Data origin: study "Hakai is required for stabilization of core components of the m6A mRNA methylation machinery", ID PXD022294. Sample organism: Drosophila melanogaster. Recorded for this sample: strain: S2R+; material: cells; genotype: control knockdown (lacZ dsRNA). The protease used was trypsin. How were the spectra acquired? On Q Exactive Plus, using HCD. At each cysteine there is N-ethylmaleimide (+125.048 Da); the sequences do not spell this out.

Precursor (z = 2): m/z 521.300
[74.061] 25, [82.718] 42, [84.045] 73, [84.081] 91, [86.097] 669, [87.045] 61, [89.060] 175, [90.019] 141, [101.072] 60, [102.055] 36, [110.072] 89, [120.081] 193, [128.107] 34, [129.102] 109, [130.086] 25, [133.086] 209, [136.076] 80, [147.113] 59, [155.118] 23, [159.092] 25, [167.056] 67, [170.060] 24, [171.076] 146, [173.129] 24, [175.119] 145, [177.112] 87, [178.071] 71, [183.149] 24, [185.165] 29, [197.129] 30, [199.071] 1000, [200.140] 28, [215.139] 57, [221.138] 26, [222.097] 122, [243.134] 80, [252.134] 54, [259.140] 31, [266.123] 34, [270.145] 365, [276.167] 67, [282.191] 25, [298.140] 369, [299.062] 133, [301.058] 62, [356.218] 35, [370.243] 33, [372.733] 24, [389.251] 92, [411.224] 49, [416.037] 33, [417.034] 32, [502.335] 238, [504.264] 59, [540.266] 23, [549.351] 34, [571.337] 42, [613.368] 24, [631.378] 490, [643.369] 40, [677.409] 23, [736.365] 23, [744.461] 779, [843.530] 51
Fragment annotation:
m/z 175.12: y1
m/z 276.17: y2
m/z 389.25: y3
m/z 502.34: y4
m/z 631.38: y5
m/z 744.46: y6
m/z 372.73: y6^2
m/z 843.53: y7
m/z 199.07: b2
m/z 298.14: b3
m/z 411.22: b4
m/z 540.27: b5
m/z 259.14: y2-17
m/z 613.37: y5-18
m/z 171.08: a2
m/z 270.15: a3
m/z 197.13: int. IT-18
m/z 215.14: int. IT
m/z 243.13: int. IE
m/z 356.22: int. IEL
m/z 74.06: Imm-T
m/z 84.05: Imm-E-18
m/z 86.10: Imm-L/I
m/z 102.06: Imm-E
Ranking:
1. [+26.0157]-DGVIELITR | very likely, 85%
2. none of these | long shot, 15%
Calculated monoisotopic mass: 1040.5866 Da
Bonds covered: 7 of 8
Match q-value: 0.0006
Protein: SD10334p (unc-45, Q960B1)
Position in protein: 305-313